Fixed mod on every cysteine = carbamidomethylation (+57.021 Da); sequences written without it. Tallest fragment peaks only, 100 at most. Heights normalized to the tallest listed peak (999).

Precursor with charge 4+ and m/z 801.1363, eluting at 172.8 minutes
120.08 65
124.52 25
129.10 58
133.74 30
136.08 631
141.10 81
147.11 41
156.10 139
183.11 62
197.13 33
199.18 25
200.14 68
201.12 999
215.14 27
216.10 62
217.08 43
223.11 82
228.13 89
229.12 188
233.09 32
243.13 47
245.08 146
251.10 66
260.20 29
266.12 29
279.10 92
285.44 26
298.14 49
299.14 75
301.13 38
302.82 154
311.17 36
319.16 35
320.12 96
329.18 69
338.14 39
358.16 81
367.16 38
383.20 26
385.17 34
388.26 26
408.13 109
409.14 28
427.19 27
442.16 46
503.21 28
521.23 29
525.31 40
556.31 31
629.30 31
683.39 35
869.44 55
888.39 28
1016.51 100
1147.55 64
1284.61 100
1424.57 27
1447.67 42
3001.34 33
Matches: {"DISSYYDELINLTNLYHMFGEGTHQIK": "90%"}
PTMs: none; Elemental formula: C144H213N35O46S; Calculated monoisotopic mass: 3200.5125 Da; From protein: ribonucleoside-diphosphate reductase (nrdB, B4EZ32); Residues: 153-179
Annotation: 120.08 immonium F | 129.10 y1-H2O | 136.08 immonium Y | 147.11 y1 | 197.13 internal LT-H2O | 200.14 internal IN-CO | 201.12 a2 | 215.14 internal LT | 216.10 internal TN | 217.08 internal DE-CO | 223.11 internal SY-CO | 228.13 internal IN | 229.12 b2 | 233.09 internal SY-H2O | 243.13 internal EL | 245.08 internal DE | 251.10 internal SY | 260.20 y2 | 266.12 internal HQ | 279.10 internal YD | 298.14 b3-H2O | 301.13 internal YH | 311.17 internal NLT-H2O | 320.12 internal SSY-H2O | 329.18 internal NLT | 338.14 internal SSY | 358.16 internal DEL | 385.17 b4-H2O | 388.26 y3 | 525.31 y4 | 683.39 y6 | 869.44 y8 | 1016.51 y9 | 1147.55 y10 | 1284.61 y11 | 1447.67 y12

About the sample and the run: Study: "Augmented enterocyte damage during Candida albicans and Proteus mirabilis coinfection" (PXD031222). Organisms in this study: Candida albicans and Proteus mirabilis HI4320. Recorded for this sample: strain: HI4320; medium: KBM cell culture medium; treatment: none (unconditioned medium); time: 5 h. Enzyme: trypsin. What were the spectra measured on? Q Exactive HF.